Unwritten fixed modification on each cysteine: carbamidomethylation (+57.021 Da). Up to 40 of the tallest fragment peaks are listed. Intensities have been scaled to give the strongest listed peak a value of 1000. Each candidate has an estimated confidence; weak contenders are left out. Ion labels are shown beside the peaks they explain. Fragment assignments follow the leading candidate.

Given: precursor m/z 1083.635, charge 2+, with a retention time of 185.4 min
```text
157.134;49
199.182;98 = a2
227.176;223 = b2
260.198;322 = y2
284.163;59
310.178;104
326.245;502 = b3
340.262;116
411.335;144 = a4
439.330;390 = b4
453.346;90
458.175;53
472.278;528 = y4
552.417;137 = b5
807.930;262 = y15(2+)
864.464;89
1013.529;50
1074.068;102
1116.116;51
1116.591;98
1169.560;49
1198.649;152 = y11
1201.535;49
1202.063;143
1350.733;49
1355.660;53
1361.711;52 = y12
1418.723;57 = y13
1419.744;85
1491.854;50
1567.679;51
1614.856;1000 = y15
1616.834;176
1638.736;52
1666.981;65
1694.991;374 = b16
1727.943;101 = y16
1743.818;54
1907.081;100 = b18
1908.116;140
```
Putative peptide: LLVLLPVGYPSRDATVPDLK, 90%
Molecular formula: C101H168N24O28 | Source protein: Iodotyrosine deiodinase 1 (Iyd, Q9DCX8) | Position in protein: 255-274 | Species: Mus musculus | Precursor neutral mass: 2165.255 Da | Stretches of unproven order: P6-V7, P10-V16, P17-D18, L19-K20

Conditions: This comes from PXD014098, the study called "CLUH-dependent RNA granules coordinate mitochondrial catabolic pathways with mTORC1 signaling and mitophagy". Biological source: Mus musculus. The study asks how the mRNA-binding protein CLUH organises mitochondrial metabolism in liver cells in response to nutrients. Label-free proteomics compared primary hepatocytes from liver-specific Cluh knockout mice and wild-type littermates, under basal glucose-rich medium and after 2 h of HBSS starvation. Proteins extracted in 4% SDS, acetone precipitated, reduced/alkylated, LysC/trypsin digested, SDB-RPS StageTip desalted; Easy nLC 1000 with 50 cm C18 column, 240 min gradient, Q Exactive Plus DDA top10 HCD; MaxQuant LFQ. Experimental condition: material: primary hepatocytes; genotype: liver-specific Cluh knockout. Enzymatic digestion was performed using trypsin. Ion dissociation was performed by HCD.